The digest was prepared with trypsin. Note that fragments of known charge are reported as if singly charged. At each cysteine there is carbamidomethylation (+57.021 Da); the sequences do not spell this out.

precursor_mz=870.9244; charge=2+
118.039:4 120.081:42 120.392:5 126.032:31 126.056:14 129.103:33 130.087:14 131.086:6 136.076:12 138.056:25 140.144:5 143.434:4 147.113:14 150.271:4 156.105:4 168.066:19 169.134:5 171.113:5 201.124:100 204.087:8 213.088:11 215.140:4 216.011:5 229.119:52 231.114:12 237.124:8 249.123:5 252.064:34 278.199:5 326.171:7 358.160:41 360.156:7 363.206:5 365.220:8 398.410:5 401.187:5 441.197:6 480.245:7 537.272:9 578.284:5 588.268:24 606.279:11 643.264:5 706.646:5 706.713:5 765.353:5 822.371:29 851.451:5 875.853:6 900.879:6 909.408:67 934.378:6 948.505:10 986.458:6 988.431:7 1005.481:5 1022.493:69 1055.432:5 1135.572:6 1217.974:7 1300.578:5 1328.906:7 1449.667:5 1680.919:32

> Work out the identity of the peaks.
y1 (147.113), y3 (365.220), y4 (480.245), y5 (537.272), y7 (765.353), y8 (822.371), y9 (909.408), y10 (1022.493), y11 (1135.572), b2 (229.119), b3 (358.160), b5 (606.279), y1-H2O (129.103), y1-NH3 (130.087), b5-H2O (588.268), a2 (201.124), a5 (578.284), int TI (215.140), int FT-H2O (231.114), int FT (249.123), Imm-F (120.081)

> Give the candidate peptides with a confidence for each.
  DLEFTILSGNNGDAFK (very high)

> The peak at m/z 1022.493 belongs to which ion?
The peak at m/z 1022.493 is y10: the last 10 residues (LSGNNGDAFK), charge 1+.

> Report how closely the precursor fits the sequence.
Calculated m/z: 870.9256; error: -1.4 ppm.

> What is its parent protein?
Uncharacterized protein (A0A913X7I8), residues 1447 to 1462.

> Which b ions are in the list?
b2, b3 and b5.